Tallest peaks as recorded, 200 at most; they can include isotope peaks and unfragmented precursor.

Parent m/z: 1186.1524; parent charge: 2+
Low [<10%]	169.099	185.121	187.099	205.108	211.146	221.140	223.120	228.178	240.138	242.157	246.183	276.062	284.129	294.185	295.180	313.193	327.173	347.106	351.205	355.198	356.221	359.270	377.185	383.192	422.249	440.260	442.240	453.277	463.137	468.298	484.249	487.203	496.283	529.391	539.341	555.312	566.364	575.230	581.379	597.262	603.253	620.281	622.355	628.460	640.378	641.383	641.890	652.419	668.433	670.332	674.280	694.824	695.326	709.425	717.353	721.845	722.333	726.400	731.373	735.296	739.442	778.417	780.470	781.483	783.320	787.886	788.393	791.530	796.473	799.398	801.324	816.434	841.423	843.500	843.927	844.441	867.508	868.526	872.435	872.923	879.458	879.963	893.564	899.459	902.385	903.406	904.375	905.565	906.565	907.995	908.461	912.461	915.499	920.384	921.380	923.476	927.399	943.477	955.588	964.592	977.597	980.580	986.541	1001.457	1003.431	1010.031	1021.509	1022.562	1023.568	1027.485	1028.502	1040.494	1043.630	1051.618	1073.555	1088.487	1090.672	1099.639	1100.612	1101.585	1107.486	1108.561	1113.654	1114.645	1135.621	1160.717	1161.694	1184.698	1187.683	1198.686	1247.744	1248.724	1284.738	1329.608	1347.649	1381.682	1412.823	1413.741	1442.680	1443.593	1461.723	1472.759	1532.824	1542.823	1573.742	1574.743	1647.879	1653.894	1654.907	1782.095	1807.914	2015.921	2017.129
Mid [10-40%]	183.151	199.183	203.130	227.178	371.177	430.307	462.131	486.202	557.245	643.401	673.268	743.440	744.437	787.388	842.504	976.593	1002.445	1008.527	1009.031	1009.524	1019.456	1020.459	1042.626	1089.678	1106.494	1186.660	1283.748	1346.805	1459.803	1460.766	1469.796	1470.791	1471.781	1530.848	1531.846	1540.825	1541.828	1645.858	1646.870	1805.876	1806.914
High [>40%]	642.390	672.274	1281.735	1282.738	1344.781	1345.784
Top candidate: LLEPIC[Carbamidomethyl]DADPSALANYVVALVK
How sure: 0.99
PTMs: carbamidomethylation on C6; Formula: C107H175N25O33S; Precursor error: +16.8 ppm; Explained intensity: 31%; From protein: RNA-binding protein 27 (RBM27, Q9P2N5); Residues: 16-37; Precursor neutral mass: 2370.290 Da; Residues the ladder does not order: N15-V18, V21-K22
Assignments: 1344.78 (y(13)); 1345.78 (y(13) 13C); 672.27 (internal PIC[Carbamidomethyl]DAD); 1009.03 (y(19)^2+ 13C); 1459.80 (y(14)); 1008.53 (y(19)^2+); 227.18 (b(2)); 462.13 (internal C[Carbamidomethyl]DAD); 976.59 (y(9)); 199.18 (a(2)); 1805.88 (y(17)); 1009.52 (y(19)^2+ 13C2); 371.18 (internal PIC[Carbamidomethyl]); 430.31 (y(4)); 1530.85 (y(15)); 1645.86 (y(16)); 1089.68 (y(10)); 1531.85 (y(15) 13C); 1646.87 (y(16) 13C); 557.25 (internal PIC[Carbamidomethyl]DA); 1027.49 (b(9)); 905.57 (y(8)); 356.22 (b(3)); 359.27 (y(3)); 453.28 (b(4)); 977.60 (y(9) 13C); 1160.72 (y(11)); 347.11 (internal C[Carbamidomethyl]DA); 246.18 (y(2)); 726.40 (b(6)); 1247.74 (y(12)); 566.36 (b(5)); 377.19 (internal NYV); 1647.88 (y(16) 13C2); 912.46 (b(8)); 284.13 (internal ADP); 906.57 (y(8) 13C); 841.42 (b(7)); 463.14 (internal C[Carbamidomethyl]DAD 13C); 1010.03 (y(19)^2+ 13C3)

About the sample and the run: Sample source (organism): Homo sapiens. Sample conditions: strain: HK-2; material: cells. The sample was digested using trypsin. Fragmentation: HCD; instrument: Q Exactive.